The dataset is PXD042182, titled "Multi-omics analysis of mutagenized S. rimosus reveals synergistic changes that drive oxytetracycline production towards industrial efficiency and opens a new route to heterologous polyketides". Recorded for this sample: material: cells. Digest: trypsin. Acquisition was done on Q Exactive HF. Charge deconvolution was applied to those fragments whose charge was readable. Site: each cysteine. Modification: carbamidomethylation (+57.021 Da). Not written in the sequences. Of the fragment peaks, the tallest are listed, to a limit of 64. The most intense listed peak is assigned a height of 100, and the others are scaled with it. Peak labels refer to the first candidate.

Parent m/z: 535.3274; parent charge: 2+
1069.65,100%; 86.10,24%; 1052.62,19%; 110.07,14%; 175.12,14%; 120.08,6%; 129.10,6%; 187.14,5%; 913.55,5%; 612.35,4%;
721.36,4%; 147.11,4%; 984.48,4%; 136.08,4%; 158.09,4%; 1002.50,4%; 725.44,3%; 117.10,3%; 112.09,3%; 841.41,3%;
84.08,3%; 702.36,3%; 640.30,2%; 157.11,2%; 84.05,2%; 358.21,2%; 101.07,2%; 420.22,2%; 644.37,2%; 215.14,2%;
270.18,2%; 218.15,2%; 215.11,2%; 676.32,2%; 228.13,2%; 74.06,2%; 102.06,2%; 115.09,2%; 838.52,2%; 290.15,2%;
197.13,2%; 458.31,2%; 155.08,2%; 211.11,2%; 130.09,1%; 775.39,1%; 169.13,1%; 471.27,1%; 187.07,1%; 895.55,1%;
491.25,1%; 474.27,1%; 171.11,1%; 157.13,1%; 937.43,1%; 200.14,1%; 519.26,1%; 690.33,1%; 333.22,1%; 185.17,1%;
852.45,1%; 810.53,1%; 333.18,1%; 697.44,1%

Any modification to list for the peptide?
No modification to report.

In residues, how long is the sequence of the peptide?
Its length is 10 residues.

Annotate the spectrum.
[(175.12, "y1"), (458.31, "y4"), (644.37, "y6"), (913.55, "y9"), (612.35, "b6"), (725.44, "b7"), (838.52, "b8"), (895.55, "b9"), (157.11, "y1-H2O"), (158.09, "y1-NH3"), (215.11, "y2-NH3"), (697.44, "a7"), (810.53, "a8"), (1069.65, "p"), (270.18, "int GLV"), (84.05, "imm E-H2O"), (86.10, "imm L/I"), (102.06, "imm E"), (112.09, "imm R-NH3")]

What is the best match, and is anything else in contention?
RGLVGEILGR
Estimated probability: 99%

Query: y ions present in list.
y1, y4, y6 and y9.

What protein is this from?
Nucleoside diphosphate kinase (ndkA, A0ABY3Z679), residues 16 to 25.